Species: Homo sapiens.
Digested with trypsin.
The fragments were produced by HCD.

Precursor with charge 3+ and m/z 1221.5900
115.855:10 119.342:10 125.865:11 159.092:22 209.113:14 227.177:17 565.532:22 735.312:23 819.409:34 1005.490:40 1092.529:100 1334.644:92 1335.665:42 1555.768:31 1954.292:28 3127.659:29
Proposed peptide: IENISHLTELQEFWMNDNLLESWSDLDELK picked at isotope +1, probability 50%; or something else, probability 50%
Neutral mass: 3661.748 Da (M+1 peak)
Fragment annotation: 819.409 y7; 1005.490 y8; 1092.529 y9; 1334.644 y11; 227.177 int(LL); 159.092 immonium W